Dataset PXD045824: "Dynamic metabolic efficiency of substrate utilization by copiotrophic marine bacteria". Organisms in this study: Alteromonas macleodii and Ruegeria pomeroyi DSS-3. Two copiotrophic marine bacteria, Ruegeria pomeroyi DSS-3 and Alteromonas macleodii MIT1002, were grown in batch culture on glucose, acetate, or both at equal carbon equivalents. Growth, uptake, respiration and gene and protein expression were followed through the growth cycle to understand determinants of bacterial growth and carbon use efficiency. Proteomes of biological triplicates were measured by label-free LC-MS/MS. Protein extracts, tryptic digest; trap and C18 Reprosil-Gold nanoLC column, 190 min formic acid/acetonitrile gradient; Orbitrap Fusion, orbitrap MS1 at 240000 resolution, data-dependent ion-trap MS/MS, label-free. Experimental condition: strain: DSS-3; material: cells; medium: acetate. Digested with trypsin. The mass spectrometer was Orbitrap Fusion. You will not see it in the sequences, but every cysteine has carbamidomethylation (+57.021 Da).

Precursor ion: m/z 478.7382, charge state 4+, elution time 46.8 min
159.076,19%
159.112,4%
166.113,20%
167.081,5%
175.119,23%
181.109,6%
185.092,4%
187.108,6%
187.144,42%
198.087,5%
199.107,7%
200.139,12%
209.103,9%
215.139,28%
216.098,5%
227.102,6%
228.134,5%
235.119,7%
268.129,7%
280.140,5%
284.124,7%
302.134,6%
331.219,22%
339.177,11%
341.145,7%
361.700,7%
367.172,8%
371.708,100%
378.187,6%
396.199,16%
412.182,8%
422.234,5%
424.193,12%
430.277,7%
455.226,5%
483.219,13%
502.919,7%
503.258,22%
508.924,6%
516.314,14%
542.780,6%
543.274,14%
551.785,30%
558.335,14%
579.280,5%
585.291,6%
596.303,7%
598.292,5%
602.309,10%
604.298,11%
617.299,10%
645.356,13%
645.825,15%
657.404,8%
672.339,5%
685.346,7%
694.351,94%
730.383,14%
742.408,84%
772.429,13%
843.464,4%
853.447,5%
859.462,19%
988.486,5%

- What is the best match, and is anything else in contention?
  1. TGSAAHPSTPPGEIYDRR [99%]

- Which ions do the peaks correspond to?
  175.119 → y1
331.219 → y2
166.113 → y2(2+)
361.700 → y5(2+)
503.258 → y8(2+)
551.785 → y9(2+)
602.309 → y10(2+)
645.825 → y11(2+)
694.351 → y12(2+)
508.924 → y13(3+)
585.291 → y16(3+)
604.298 → y17(3+)
159.076 → b2
988.486 → y8-NH3
542.780 → y9-H2O(2+)
543.274 → y9-NH3(2+)
685.346 → y12-H2O(2+)
198.087 → int(GSA-H2O)
216.098 → int(GSA)
280.140 → int(AAH)
284.124 → int(PGE)
367.172 → int(SAAH)

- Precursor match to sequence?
  Computed m/z 478.7381, giving +0.1 ppm error.

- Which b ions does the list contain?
  b2.

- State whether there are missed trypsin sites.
  1; cleavage was missed after R17.

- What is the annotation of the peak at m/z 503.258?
  m/z 503.258 corresponds to y8(2+), i.e. the last 8 residues (PGEIYDRR), charge 2+.